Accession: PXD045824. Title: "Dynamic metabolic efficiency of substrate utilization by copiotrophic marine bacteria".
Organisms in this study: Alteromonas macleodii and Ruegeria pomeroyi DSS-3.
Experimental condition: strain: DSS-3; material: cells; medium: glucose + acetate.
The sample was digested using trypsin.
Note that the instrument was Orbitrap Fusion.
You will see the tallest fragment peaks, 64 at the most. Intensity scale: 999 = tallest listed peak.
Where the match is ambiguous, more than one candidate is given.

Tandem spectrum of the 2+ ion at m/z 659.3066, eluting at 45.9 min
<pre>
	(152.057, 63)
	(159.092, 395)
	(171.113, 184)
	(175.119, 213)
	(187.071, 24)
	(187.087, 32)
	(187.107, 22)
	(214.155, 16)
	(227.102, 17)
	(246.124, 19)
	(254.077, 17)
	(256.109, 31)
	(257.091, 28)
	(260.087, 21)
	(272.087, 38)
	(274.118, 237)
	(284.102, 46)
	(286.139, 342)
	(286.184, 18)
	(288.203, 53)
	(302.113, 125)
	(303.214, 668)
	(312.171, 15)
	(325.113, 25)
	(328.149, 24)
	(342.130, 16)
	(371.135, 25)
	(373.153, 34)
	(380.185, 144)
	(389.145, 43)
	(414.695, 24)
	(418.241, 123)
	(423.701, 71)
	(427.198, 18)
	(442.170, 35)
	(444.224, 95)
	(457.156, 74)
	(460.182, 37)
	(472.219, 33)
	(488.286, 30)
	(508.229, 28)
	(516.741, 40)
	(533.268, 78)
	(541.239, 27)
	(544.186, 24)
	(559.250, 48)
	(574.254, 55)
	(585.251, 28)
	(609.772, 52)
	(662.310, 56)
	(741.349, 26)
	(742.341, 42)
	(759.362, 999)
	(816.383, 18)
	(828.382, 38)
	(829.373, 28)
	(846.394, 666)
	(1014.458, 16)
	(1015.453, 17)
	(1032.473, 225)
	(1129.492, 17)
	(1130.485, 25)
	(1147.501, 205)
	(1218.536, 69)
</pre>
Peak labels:
m/z 759.362: y6
m/z 303.214: y2
m/z 846.394: y7
m/z 159.092: W immonium
m/z 286.139: b3
m/z 274.118: WS internal
m/z 1032.473: y8
m/z 175.119: y1
m/z 1147.501: y9
m/z 171.113: b2
m/z 380.185: y6^2
m/z 302.113: DW internal
m/z 418.241: y3
m/z 444.224: a4
m/z 533.268: y4
m/z 457.156: PEDD internal
m/z 423.701: y7^2
m/z 1218.536: y10
m/z 662.310: y5
m/z 574.254: y9^2
m/z 609.772: y10^2
m/z 559.250: b5
m/z 389.145: DWS internal
m/z 742.341: y6-NH3
m/z 516.741: y8^2
m/z 828.382: y7-H2O
m/z 460.182: ADWS internal
m/z 373.153: ADW internal
m/z 472.219: b4
m/z 256.109: WS-H2O internal
m/z 508.229: y8-NH3^2
m/z 829.373: y7-NH3
m/z 585.251: PEDDK internal
m/z 541.239: b5-H2O
m/z 741.349: y6-H2O
m/z 371.135: DWS-H2O internal
m/z 187.071: AD internal
m/z 414.695: y7-H2O^2
m/z 246.124: WS-CO internal
m/z 286.184: y2-NH3
m/z 1129.492: y9-H2O
m/z 1015.453: y8-NH3
m/z 227.102: PE internal
m/z 342.130: PED internal
m/z 1014.458: y8-H2O
Candidate sequences:
1. VADWSPEDDKR (confidence 0.99)
Mods: none; Formula: C56H84N16O21; Mass error: -0.8 ppm; Bond coverage: 10 of 10; Protein match: Fumarylacetoacetate hydrolase family protein (SPO3691, Q5LM73); Protein positions: 146-156; Order not shown by the fragments: none